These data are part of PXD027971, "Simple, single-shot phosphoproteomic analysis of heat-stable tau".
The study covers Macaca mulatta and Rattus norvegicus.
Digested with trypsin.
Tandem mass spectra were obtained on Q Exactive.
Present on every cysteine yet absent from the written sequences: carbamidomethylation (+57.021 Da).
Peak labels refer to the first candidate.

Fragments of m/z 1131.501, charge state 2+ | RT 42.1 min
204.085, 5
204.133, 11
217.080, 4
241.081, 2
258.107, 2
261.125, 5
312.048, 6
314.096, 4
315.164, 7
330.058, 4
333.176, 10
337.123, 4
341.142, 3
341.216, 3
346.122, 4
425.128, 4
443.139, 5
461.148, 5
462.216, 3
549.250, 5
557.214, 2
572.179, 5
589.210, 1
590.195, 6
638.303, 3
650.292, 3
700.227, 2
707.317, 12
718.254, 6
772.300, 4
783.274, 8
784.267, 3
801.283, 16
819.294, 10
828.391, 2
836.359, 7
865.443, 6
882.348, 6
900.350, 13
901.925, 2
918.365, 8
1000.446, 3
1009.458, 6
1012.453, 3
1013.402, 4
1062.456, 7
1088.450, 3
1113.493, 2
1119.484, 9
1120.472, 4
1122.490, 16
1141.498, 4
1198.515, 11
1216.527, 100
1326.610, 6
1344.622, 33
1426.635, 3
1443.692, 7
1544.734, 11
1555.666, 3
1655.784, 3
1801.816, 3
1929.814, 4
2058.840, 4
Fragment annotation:
204.133,y_2+
333.176,y_3+
462.216,y_4+
549.250,y_5+
650.292,y_6+
707.317,y_7+
836.359,y_8+
1062.456,y_10+
1119.484,y_11+
1216.527,y_12+
1344.622,y_13+
1443.692,y_14+
1544.734,y_15+
1009.458,y_19++
461.148,b_4+
590.195,b_5+
718.254,b_6+
819.294,b_7+
918.365,b_8+
1426.635,b_13+
1555.666,b_14+
1929.814,b_18+
2058.840,b_19+
315.164,y_3-H2O+
1198.515,y_12-H2O+
1326.610,y_13-H2O+
1655.784,y_16-NH3+
828.391,y_16-NH3++
1000.446,y_19-H2O++
314.096,b_3-H2O+
443.139,b_4-H2O+
572.179,b_5-H2O+
801.283,b_7-H2O+
900.350,b_8-H2O+
217.080,a_2+
1122.490,precursor-H2O++
258.107,internal EQ
346.122,internal SEE
Leading candidate: EDSEEQTVKPGPEEGTSEEGK (very high, 99%)
Molecular formula: C91H144N24O43; Monoisotopic mass: 2260.9819 Da; Matched intensity: 79%; Bond coverage: 16 of 20; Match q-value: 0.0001; Measured neutral mass: 2260.987 Da; Stretches of unproven order: E1-D2, S3-E4, P12-E13, G20-K21